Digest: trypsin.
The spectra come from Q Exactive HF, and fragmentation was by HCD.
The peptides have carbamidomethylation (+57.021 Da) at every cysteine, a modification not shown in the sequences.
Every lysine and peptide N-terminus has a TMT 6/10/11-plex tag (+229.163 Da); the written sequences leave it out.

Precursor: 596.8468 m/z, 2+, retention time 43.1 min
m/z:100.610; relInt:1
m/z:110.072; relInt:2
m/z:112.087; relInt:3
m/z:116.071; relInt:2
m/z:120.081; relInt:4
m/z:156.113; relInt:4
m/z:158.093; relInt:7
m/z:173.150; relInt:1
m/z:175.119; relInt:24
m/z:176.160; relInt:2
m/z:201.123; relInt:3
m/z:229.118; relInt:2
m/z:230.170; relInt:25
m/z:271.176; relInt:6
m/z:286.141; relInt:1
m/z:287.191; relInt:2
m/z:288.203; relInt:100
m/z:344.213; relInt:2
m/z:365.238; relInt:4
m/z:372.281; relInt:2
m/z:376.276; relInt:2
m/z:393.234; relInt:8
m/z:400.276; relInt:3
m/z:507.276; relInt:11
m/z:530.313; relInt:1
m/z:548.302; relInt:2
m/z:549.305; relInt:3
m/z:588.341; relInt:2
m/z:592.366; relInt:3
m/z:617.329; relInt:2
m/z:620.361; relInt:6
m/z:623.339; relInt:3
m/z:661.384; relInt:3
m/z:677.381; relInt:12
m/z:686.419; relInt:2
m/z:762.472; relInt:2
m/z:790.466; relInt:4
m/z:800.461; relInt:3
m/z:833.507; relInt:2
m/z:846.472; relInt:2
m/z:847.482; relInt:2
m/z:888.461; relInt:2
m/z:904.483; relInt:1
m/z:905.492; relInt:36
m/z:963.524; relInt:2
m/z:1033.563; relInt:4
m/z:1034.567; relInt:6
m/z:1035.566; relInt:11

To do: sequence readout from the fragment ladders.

Since the precursor at m/z 596.8468 has charge 2+, its neutral mass is 1191.679 Da.

y-ion series, C-terminus onward, starting at 19.018 (water plus a proton):
y1 175.119: +156.101 = R
y2 288.203: +113.084 = L/I
y? 686.419: +398.216 = a gap, left open
y? 800.461: +114.042 = N
From the final y ion to the full peptide (MH+): 392.23 = Y with the terminal +229.16

From a start of one proton (1.007), the b ions read from the N-terminal end:
b1 393.234: +392.227 = Y with the terminal +229.16
b2 507.276: +114.042 = N
b3 620.361: +113.085 = L/I
b4 677.381: +57.020 = G
b5 790.466: +113.085 = L/I
b6 905.492: +115.026 = D
From the final b ion to the whole peptide (MH+ minus water): 269.18 = possibly L/I + R

The peptide comes out as YNLGIDLR, calculated mass 1191.681 Da. The masses do not tell L from I, so that choice is not read from the ladders.

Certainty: 99%
Fragment annotation: 288.203 [y(2)], 905.492 [b(6)], 230.170 [cleaved tag], 175.119 [y(1)], 677.381 [b(4)], 507.276 [b(2)], 393.234 [b(1)], 158.093 [y(1)-NH3], 271.176 [y(2)-NH3], 620.361 [b(3)], 790.466 [b(5)], 365.238 [a(1)], 112.087 [R-NH3 immonium], 592.366 [a(3)], 201.123 [int(ID-CO)], 800.461 [y(7)], 762.472 [a(5)], 229.118 [int(ID)], 686.419 [y(6)], 888.461 [b(6)-NH3], 286.141 [int(GID)]